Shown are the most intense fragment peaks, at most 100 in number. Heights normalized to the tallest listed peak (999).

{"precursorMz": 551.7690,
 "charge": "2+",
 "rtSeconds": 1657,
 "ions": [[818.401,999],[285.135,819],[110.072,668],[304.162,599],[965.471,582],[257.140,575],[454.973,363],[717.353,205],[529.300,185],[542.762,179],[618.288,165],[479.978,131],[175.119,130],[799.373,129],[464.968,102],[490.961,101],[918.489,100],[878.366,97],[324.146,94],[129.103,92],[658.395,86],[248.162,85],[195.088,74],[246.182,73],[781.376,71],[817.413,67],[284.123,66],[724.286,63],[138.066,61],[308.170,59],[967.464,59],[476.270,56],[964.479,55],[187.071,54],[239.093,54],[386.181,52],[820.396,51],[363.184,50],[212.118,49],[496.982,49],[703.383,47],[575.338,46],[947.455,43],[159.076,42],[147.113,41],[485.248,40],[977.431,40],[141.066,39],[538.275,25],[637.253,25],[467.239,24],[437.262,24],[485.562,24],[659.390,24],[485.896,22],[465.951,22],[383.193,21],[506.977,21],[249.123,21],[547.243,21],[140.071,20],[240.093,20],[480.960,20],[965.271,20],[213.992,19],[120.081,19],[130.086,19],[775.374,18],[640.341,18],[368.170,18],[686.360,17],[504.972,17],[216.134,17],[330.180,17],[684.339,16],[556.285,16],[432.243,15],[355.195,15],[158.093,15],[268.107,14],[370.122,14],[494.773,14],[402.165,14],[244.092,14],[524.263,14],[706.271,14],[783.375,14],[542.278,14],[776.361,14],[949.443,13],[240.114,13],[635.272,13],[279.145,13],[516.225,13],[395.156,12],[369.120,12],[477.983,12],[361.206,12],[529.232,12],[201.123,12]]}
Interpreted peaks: 818.401 = y7, 285.135 = b2, 110.072 = Imm-H, 304.162 = y2, 965.471 = y8, 257.140 = a2, 717.353 = y6, 542.762 = parent-H2O++, 618.288 = y5, 175.119 = y1, 799.373 = b7, 386.181 = b3, 947.455 = y8-H2O, 485.248 = b4, 538.275 = b5-H2O, 467.239 = b4-H2O, 249.123 = internal-FT, 547.243 = y4, 120.081 = Imm-F, 368.170 = b3-H2O, 684.339 = b6, 556.285 = b5, 158.093 = y1-NH3, 402.165 = y3-NH3, 244.092 = internal-QN(deam), 529.232 = y4-H2O, 201.123 = internal-TV
Proposed peptide: HFTVAQN(deam)ER, probability 99%
Modified residues: deamidation on N7
Molecular formula: C47H71N15O16
Monoisotopic mass: 1101.5203 Da
Precursor mass error: +2.8 ppm
Intensity explained: 62%
Measured neutral mass: 1101.523 Da

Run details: Material from Homo sapiens was analysed. Fragmentation by HCD.